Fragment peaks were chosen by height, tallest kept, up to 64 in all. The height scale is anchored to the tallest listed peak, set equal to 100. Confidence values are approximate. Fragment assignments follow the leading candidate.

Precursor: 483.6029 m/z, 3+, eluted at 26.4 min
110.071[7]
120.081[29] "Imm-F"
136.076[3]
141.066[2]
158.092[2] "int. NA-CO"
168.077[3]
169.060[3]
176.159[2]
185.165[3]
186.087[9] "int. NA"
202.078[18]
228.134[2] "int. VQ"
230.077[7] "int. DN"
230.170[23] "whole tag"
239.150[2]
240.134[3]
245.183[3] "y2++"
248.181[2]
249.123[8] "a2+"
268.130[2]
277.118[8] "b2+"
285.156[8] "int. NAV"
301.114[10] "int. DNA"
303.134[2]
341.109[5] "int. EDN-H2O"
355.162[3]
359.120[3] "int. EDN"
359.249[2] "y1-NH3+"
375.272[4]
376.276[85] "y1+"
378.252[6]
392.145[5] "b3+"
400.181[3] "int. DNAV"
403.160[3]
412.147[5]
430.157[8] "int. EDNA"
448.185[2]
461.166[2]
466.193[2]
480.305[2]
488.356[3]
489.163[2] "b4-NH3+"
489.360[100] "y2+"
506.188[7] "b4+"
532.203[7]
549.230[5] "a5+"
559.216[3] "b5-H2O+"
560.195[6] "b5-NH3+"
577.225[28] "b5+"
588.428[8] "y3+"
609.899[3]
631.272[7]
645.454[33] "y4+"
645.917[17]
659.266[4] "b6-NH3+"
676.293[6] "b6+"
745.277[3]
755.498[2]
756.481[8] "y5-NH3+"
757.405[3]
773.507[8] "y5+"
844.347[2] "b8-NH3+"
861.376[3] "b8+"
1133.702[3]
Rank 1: FEDNAVQGVIK[+229.1629]
ID confidence: confident
Molecular formula: C62[13C]4H106N15[15N]O20
Backbone bonds with an ion: 9 of 10
Source protein: Small ribosomal subunit protein uS8 (rpsH, A0A1Z3W7J0)

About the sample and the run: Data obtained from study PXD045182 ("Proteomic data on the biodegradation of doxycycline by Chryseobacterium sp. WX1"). Sampled organism(s): Chryseobacterium sp. P567. The sample: strain: WX1; material: cells; time: 24 h; medium: doxycycline degradation medium. The peptides result from digestion with trypsin. Tandem mass spectra were obtained on Orbitrap Exploris 480 by means of HCD fragmentation.